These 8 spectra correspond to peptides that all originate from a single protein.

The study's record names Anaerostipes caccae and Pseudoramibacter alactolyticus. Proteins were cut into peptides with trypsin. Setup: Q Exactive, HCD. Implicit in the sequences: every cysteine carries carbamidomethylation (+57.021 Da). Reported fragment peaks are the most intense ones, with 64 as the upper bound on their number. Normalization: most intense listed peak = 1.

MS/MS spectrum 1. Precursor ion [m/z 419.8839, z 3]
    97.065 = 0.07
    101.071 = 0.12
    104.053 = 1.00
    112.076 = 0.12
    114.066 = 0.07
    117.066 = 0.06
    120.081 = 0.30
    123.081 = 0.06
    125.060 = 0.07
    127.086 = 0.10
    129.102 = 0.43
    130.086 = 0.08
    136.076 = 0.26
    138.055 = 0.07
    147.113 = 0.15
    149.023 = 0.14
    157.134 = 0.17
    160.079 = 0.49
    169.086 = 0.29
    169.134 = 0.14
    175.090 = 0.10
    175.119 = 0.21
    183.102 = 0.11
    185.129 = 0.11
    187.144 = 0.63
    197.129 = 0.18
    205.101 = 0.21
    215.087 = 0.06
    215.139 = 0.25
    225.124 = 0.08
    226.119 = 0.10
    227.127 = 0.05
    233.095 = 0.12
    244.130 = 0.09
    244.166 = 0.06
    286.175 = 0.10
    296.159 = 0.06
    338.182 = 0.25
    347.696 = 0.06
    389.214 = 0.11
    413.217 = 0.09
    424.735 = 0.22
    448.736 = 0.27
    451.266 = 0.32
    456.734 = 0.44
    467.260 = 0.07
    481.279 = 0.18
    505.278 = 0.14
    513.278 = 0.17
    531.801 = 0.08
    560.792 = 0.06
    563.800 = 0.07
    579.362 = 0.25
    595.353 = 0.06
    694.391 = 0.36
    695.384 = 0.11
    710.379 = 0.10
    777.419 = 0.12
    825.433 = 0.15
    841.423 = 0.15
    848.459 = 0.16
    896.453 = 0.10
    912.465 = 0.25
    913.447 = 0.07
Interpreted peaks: 175.119 y1 | 338.182 y2 | 451.266 y3 | 579.362 y4 | 694.391 y5 | 347.696 y5++ | 841.423 y6 | 912.465 y7 | 456.734 y7++ | 513.278 y8++ | 563.800 y9++ | 233.095 b2 | 848.459 y7-CH4SO | 424.735 y7-CH4SO++ | 481.279 y8-CH4SO++ | 531.801 y9-CH4SO++ | 215.087 b2-H2O | 205.101 a2 | 286.175 TLA internal | 104.053 imm(M) | 136.076 imm(Y)
Candidate peptides:
- MTLAM[+15.9949]DKIYR (prob. 99%)

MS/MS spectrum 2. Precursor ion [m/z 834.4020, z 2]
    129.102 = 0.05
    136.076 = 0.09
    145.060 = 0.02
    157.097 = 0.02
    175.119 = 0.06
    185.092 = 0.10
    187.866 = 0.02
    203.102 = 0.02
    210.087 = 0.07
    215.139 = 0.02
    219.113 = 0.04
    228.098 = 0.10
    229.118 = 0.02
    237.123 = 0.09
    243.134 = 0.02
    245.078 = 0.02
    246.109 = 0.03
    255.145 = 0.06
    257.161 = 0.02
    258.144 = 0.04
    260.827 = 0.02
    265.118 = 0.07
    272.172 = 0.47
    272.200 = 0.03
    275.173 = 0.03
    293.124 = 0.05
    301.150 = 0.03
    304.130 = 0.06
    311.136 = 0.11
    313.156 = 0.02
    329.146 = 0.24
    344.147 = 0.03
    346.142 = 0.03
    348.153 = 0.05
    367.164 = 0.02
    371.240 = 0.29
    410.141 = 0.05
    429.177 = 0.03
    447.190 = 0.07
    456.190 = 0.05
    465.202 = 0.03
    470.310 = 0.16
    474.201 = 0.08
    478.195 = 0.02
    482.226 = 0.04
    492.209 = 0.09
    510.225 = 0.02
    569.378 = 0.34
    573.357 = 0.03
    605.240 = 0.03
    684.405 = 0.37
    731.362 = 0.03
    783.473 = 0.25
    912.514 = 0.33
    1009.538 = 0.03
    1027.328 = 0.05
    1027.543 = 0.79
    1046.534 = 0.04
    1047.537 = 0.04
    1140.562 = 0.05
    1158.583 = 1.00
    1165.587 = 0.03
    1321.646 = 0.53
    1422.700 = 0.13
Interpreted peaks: 175.119 y1 | 272.172 y2 | 371.240 y3 | 470.310 y4 | 569.378 y5 | 684.405 y6 | 783.473 y7 | 912.514 y8 | 1027.543 y9 | 1158.583 y10 | 1321.646 y11 | 1422.700 y12 | 145.060 b2 | 246.109 b3 | 510.225 b5 | 255.145 y2-NH3 | 1009.538 y9-H2O | 1140.562 y10-H2O | 228.098 b3-H2O | 329.146 b4-H2O | 492.209 b5-H2O | 482.226 a5 | 185.092 TT-H2O internal | 203.102 TT internal | 229.118 EV internal | 237.123 TY-CO internal | 245.078 DE internal | 265.118 TY internal | 344.147 DEV internal | 410.141 YMD internal | 136.076 imm(Y)
Candidate peptides:
- GSTTYMDEVDVVVPR (prob. 99%)

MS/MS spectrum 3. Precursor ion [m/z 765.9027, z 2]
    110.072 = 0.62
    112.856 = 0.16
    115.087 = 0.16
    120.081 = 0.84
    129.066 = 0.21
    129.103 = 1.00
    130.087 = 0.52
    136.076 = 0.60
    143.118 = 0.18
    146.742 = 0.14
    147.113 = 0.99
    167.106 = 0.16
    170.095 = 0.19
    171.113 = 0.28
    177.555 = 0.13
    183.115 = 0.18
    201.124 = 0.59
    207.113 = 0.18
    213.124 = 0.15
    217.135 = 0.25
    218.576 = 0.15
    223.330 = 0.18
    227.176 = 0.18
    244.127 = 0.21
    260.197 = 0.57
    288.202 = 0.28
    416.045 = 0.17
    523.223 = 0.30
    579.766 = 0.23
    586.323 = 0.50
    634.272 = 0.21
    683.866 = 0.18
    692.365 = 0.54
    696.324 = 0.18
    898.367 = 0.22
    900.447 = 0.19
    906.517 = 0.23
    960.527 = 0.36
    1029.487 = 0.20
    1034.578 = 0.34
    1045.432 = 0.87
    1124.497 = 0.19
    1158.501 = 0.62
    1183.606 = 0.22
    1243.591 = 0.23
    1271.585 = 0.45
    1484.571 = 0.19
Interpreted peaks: 147.113 y1 | 260.197 y2 | 906.517 y8 | 1034.578 y9 | 586.323 y10++ | 692.365 y12++ | 696.324 b6 | 1045.432 b9 | 523.223 b9++ | 1158.501 b10 | 579.766 b10++ | 1271.585 b11 | 129.103 y1-H2O | 130.087 y1-NH3 | 683.866 y12-NH3++ | 217.135 a2 | 227.176 LL internal | 110.072 imm(H) | 120.081 imm(F) | 136.076 imm(Y)
Candidate peptides:
- FPDHQADAYLLLK (prob. 99%)

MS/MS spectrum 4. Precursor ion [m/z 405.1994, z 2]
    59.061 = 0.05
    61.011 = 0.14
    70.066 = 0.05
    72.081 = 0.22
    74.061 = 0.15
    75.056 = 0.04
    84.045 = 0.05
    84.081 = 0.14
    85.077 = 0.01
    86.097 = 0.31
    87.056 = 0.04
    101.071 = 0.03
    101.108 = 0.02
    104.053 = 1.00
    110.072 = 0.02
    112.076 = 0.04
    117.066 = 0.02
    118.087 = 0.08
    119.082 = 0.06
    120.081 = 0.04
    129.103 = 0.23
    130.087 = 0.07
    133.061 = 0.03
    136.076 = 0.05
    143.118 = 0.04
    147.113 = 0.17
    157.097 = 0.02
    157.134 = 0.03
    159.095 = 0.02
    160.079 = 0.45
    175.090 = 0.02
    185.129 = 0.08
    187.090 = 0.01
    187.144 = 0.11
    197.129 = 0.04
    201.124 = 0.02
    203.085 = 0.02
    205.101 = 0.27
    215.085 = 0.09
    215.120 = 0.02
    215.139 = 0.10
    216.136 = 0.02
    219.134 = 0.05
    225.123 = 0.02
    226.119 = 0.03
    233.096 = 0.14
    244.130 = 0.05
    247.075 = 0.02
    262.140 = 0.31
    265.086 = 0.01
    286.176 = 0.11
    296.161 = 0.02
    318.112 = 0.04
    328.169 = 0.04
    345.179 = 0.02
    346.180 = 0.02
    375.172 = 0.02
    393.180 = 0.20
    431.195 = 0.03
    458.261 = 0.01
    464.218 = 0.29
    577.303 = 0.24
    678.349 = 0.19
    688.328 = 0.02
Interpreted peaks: 147.113 y1 | 262.140 y2 | 393.180 y3 | 464.218 y4 | 577.303 y5 | 678.349 y6 | 233.096 b2 | 346.180 b3 | 129.103 y1-H2O | 130.087 y1-NH3 | 244.130 y2-H2O | 375.172 y3-H2O | 215.085 b2-H2O | 328.169 b3-H2O | 205.101 a2 | 157.134 LA-CO internal | 175.090 AM-CO internal | 185.129 LA internal | 187.144 TL-CO internal | 197.129 TL-H2O internal | 203.085 AM internal | 215.139 TL internal | 247.075 MD internal | 286.176 TLA internal | 318.112 AMD internal | 431.195 LAMD internal | 74.061 imm(T) | 84.081 imm(K-NH3) | 86.097 imm(L/I) | 101.108 imm(K) | 104.053 imm(M)
Candidate peptides:
- MTLAMDK (prob. 99%)

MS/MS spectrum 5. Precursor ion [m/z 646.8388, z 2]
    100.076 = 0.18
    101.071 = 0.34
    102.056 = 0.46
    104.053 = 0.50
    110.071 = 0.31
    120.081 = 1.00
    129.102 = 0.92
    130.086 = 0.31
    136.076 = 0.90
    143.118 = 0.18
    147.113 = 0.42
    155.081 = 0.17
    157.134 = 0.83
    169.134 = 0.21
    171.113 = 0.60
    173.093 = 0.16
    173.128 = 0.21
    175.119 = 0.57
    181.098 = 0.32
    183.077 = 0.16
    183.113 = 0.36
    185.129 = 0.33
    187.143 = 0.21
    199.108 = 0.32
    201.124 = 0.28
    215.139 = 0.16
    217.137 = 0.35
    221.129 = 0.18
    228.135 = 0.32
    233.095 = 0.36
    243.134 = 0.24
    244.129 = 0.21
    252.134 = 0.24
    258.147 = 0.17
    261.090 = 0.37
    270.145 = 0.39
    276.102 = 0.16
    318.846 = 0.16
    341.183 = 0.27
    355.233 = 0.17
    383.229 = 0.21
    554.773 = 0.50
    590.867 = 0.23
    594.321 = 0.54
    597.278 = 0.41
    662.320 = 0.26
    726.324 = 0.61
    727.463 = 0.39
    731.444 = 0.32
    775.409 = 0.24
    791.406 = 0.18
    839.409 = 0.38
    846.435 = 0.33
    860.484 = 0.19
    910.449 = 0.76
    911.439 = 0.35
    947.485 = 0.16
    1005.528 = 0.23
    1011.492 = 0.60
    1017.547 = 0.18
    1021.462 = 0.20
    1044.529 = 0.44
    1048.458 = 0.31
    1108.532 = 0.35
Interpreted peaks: 175.119 y1 | 597.278 y4 | 726.324 y5 | 839.409 y6 | 910.449 y7 | 1011.492 y8 | 554.773 y9++ | 185.129 b2 | 383.229 b4 | 775.409 y6-CH4SO | 157.134 a2 | 355.233 a4 | 252.134 PTA-H2O internal | 270.145 PTA internal | 101.071 imm(Q) | 102.056 imm(E) | 104.053 imm(M) | 120.081 imm(F)
Candidate peptides:
- AIPTAIEFM[+15.9949]QR (prob. 99%)

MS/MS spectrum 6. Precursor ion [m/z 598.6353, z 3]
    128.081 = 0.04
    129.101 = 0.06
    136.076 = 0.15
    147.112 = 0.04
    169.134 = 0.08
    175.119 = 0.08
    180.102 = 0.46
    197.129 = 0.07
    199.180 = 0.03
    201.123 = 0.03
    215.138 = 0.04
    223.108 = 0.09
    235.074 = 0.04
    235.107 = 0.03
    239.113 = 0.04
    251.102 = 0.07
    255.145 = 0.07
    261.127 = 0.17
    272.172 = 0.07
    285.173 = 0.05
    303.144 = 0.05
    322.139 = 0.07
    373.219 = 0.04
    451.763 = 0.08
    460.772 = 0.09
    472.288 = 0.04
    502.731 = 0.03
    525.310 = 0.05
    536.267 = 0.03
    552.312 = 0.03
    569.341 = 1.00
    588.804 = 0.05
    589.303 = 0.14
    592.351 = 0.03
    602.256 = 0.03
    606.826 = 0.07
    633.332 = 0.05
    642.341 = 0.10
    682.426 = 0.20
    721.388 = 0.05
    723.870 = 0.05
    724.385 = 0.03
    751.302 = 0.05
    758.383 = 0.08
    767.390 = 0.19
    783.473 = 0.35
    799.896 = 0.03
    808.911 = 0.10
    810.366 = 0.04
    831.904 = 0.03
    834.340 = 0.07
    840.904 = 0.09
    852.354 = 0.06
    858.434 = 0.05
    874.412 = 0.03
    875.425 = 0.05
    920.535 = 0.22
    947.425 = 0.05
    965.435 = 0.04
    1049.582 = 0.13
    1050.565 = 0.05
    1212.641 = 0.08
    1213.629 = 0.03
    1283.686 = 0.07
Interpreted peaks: 175.119 y1 | 272.172 y2 | 373.219 y3 | 472.288 y4 | 569.341 y5 | 285.173 y5++ | 682.426 y6 | 783.473 y7 | 920.535 y8 | 460.772 y8++ | 1049.582 y9 | 1212.641 y10 | 606.826 y10++ | 1283.686 y11 | 642.341 y11++ | 723.870 y12++ | 767.390 y13++ | 840.904 y14++ | 261.127 b2 | 255.145 y2-NH3 | 552.312 y5-NH3 | 451.763 y8-H2O++ | 633.332 y11-H2O++ | 758.383 y13-H2O++ | 808.911 y14-CH4SO++ | 831.904 y14-H2O++ | 197.129 b2-CH4SO | 810.366 b7-CH4SO | 947.425 b8-CH4SO | 201.123 VT internal | 215.138 TI internal | 223.108 SY-CO internal | 235.074 M[+15.9949]S internal | 235.107 YA internal | 239.113 HT internal | 251.102 SY internal | 322.139 SYA internal | 136.076 imm(Y)
Candidate peptides:
- IM[+15.9949]SYAYEHTIPVTPR (prob. 99%)

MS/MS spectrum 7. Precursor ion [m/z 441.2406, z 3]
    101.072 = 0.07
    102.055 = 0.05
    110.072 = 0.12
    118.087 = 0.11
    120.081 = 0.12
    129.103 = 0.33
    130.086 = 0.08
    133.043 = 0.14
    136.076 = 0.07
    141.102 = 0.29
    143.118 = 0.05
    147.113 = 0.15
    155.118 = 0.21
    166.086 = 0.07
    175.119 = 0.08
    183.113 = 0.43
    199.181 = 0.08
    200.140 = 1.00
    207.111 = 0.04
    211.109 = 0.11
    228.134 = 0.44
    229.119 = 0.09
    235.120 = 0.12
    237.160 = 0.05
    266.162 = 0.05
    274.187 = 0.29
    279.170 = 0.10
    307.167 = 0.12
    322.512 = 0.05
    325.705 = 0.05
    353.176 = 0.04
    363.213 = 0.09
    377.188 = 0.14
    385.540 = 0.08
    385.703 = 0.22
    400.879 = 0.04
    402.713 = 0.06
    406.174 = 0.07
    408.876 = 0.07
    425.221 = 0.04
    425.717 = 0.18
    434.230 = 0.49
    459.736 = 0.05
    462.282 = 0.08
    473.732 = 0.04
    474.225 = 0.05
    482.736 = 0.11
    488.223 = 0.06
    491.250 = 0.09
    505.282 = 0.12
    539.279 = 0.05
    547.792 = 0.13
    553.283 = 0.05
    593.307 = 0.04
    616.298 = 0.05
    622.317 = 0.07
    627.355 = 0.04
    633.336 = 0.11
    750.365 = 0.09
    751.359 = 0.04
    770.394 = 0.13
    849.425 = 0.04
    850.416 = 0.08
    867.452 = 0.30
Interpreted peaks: 118.087 y1 | 406.174 y3 | 633.336 y5 | 770.394 y6 | 385.703 y6++ | 867.452 y7 | 434.230 y7++ | 491.250 y8++ | 547.792 y9++ | 228.134 b2 | 229.119 y2-NH3 | 488.223 y4-NH3 | 377.188 y6-NH3++ | 850.416 y7-NH3 | 425.717 y7-NH3++ | 482.736 y8-NH3++ | 539.279 y9-NH3++ | 211.109 b2-NH3 | 200.140 a2 | 235.120 PH internal | 266.162 HK internal | 363.213 PHK internal | 462.282 PHKV internal | 622.317 PHKVC internal | 101.072 imm(Q) | 110.072 imm(H) | 133.043 imm(C(cam))
Candidate peptides:
- NILNPHKVCQV (prob. 99%)

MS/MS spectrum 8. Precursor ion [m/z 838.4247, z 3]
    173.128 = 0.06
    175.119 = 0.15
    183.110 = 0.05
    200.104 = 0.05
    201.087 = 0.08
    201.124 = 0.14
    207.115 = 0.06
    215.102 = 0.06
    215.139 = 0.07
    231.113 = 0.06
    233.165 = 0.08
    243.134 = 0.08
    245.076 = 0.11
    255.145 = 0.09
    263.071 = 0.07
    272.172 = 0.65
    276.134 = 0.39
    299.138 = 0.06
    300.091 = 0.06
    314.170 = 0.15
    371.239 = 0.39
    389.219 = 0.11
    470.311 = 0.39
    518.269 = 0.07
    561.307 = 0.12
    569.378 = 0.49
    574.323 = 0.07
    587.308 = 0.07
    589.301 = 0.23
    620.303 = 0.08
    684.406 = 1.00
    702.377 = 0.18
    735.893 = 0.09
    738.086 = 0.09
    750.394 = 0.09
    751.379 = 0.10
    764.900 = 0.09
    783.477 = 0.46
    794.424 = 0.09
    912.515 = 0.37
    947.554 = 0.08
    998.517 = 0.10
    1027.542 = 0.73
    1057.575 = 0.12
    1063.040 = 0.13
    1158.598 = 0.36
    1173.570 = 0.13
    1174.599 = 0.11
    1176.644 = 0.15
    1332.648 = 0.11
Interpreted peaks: 175.119 y1 | 272.172 y2 | 371.239 y3 | 470.311 y4 | 569.378 y5 | 684.406 y6 | 783.477 y7 | 912.515 y8 | 1027.542 y9 | 1174.599 y10 | 998.517 y18++ | 1063.040 y19++ | 276.134 b3 | 389.219 b4 | 518.269 b5 | 589.301 b6 | 702.377 b7 | 1176.644 b12 | 255.145 y2-NH3 | 1057.575 b11-H2O | 1158.598 b12-H2O | 561.307 a6 | 201.087 EA internal | 215.102 VD internal | 215.139 LE-CO internal | 243.134 LE internal | 245.076 DE internal | 263.071 M[+15.9949]D internal | 314.170 LEA internal
Candidate peptides:
- GAFLEAIKGSTTYM[+15.9949]DEVDVVVPR (prob. 99%)

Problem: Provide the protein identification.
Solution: Glycolate oxidase, subunit GlcD (ANACAC_01353, B0MCR1, Anaerostipes caccae).

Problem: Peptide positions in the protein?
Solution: IMSYAYEHTIPVTPR (61-75), AIPTAIEFMQR (249-259), FPDHQADAYLLLK (273-285), GAFLEAIKGSTTYMDEVDVVVPR (330-352), GSTTYMDEVDVVVPR (338-352), MTLAMDK (402-408), MTLAMDKIYR (402-411), NILNPHKVCQV (457-467).

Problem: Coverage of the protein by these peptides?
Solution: 18% coverage, from 83 of 467 residues.